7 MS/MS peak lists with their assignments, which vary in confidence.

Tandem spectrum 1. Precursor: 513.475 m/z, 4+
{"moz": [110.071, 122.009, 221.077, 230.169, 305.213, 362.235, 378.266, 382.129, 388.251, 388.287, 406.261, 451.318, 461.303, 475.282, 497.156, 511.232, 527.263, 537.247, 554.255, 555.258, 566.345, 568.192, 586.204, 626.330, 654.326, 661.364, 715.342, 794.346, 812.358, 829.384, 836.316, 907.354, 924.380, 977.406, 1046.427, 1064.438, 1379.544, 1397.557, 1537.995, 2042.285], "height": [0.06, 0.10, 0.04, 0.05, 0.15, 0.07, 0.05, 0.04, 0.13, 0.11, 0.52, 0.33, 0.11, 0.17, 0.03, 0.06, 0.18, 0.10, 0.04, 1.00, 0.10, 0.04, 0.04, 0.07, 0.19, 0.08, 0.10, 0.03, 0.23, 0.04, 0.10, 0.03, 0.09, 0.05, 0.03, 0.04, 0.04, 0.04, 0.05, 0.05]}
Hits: unassigned

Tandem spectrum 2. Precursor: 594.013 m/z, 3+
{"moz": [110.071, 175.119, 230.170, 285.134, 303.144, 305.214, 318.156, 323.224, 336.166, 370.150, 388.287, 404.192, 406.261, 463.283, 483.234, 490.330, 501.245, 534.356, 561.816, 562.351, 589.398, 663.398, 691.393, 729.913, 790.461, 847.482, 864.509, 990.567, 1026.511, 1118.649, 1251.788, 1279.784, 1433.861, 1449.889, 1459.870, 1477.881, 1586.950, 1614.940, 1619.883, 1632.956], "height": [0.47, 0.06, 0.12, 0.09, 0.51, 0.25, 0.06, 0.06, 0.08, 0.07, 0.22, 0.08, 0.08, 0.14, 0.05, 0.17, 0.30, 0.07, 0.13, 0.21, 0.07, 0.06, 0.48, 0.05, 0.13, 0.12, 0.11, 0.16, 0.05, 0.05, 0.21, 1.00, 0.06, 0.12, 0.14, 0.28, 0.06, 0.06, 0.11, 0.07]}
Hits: not identified

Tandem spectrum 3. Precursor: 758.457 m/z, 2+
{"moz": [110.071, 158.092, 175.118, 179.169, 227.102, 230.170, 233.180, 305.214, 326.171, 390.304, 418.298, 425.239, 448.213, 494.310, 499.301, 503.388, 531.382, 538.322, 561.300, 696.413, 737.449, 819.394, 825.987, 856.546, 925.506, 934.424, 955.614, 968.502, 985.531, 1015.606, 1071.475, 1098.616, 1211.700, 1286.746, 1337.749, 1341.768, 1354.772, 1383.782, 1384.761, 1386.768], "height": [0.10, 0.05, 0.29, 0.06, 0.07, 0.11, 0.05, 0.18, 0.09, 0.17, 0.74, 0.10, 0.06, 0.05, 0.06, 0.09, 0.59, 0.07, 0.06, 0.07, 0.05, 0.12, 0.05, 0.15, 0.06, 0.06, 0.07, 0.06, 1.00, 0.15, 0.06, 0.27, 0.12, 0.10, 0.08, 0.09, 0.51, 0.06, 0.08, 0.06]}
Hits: {"(+304.21)-LIPEVVLSGER": "90%"}
Fragment matches: y1 175.118; y4 448.213; y5 561.300; y9 985.531; y10 1098.616; b1 418.298; b2 531.382; b5 856.546; b6 955.614; y1-NH3 158.092; y9-NH3 968.502; a1 390.304; a2 503.388; int(PE) 227.102; int(PEV) 326.171; int(PEVV) 425.239; int(PEVVL) 538.322; cleaved tag 305.214

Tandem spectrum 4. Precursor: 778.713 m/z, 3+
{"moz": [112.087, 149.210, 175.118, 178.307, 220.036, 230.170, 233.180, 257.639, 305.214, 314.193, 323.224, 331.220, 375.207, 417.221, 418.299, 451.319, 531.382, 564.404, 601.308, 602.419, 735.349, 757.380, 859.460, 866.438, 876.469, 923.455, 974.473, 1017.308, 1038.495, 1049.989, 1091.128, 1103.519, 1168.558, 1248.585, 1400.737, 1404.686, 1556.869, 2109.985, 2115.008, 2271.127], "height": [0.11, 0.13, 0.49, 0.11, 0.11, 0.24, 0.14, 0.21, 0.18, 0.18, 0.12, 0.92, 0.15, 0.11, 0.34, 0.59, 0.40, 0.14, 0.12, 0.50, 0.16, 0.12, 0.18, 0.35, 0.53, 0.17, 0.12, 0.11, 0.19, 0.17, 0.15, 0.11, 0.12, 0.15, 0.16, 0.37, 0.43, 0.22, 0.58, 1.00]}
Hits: {"[+304.2071]-LLAC[+45.9877]DGNEIDTM[+15.9949]FVDRR": "90%"}
Fragment matches: y1 175.118; y2 331.220; b1 418.299; b2 531.382; b3 602.419; b5 866.438; b6 923.455; y2-NH3 314.193; y7-CH4SO 876.469; y12-CH4SO 1404.686; precursor-CH4SO+++ 757.380; immonium R-NH3 112.087; cleaved tag 305.214

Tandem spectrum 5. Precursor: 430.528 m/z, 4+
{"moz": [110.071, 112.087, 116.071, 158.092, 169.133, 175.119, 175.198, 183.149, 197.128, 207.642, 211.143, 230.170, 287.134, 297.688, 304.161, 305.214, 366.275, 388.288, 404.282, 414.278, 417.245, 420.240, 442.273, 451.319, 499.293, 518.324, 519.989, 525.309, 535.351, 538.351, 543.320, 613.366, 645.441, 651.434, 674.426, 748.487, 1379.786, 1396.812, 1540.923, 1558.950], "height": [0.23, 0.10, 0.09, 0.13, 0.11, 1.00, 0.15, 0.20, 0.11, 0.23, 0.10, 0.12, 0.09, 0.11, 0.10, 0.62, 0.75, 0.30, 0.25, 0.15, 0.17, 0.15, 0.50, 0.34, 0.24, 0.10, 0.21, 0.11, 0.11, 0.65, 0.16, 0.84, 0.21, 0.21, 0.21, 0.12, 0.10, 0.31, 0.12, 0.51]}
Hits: {"(+304.21)-VNRK(+304.21)PVIER": "98%"}
Fragment matches: y1 175.119; y2 304.161; y3 417.245; y5 613.366; b1 404.282; b2 518.324; b3 674.426; y1-NH3 158.092; y2-NH3 287.134; immonium R-NH3 112.087; cleaved tag 305.214

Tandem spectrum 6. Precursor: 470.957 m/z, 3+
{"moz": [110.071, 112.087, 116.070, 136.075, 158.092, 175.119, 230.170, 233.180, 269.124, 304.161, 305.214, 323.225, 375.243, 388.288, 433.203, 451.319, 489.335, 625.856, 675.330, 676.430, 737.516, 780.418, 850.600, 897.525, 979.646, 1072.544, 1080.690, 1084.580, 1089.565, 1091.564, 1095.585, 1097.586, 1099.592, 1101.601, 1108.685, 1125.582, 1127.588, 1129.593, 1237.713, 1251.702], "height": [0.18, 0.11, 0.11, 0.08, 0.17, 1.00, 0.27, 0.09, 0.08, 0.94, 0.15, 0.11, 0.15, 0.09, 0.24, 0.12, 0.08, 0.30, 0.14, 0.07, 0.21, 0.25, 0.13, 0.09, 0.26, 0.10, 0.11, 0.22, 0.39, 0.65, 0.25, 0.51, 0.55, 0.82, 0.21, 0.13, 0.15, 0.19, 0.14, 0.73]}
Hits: none found

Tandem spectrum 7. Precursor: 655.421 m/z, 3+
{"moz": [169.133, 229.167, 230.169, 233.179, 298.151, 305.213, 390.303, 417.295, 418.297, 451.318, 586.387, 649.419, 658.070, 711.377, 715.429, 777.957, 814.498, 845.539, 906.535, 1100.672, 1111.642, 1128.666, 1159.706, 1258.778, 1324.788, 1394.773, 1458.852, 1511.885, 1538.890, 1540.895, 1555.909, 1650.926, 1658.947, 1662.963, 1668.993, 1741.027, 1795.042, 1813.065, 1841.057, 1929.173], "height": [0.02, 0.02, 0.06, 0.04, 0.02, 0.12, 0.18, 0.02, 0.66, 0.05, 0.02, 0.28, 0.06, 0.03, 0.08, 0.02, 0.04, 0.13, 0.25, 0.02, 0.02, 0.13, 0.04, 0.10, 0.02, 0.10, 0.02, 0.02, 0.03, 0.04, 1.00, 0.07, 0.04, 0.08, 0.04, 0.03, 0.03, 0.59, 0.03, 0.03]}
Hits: unassigned

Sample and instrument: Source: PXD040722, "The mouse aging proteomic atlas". Organism(s): Mus musculus. Proteolysis was carried out with trypsin. Which instrument? Orbitrap Fusion Lumos.